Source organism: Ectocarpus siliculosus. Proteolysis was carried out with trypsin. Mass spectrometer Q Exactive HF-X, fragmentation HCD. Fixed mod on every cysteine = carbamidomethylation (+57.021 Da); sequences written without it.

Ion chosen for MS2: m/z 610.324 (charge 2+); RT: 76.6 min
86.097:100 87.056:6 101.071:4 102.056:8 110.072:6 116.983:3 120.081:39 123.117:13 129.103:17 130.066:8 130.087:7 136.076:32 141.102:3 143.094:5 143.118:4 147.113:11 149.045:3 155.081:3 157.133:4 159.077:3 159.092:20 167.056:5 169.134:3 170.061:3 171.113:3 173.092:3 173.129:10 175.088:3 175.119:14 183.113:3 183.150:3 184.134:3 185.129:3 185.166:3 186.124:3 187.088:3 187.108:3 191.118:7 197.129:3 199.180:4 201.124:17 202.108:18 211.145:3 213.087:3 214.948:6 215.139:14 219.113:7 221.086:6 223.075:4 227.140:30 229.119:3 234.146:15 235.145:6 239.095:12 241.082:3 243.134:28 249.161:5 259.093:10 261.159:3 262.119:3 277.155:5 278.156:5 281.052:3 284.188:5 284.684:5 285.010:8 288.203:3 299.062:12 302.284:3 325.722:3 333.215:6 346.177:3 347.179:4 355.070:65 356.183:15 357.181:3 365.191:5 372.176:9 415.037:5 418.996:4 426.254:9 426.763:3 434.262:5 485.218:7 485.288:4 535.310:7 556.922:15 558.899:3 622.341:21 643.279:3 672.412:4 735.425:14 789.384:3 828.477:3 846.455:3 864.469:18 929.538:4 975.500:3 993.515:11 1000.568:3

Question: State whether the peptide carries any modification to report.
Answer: Yes, the following: acetylation on the N-terminus.

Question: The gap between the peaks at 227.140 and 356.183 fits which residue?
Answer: gap=129.043; residue=glutamate (E); residue mass=129.043

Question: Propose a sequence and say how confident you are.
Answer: {"[+42.0106]-ALEELSTTVSK": "very strong"}

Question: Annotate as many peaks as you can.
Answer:
mz,ion
86.097,immonium L/I
102.056,immonium E
129.103,y1-H2O
130.087,y1-NH3
147.113,y1
227.140,b2
234.146,y2
333.215,y3
356.183,b3
372.176,int(LEE)
434.262,y4
535.310,y5
622.341,y6
735.425,y7
846.455,y8-H2O
864.469,y8
975.500,y9-H2O
993.515,y9

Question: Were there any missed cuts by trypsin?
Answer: The peptide contains none.

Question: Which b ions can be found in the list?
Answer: b2 and b3.

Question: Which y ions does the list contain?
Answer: y1, y2, y3, y4, y5, y6, y7, y8 and y9.

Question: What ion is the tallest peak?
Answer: At m/z 86.097 the ion is immonium L/I, which denotes the immonium ion of leucine or isoleucine.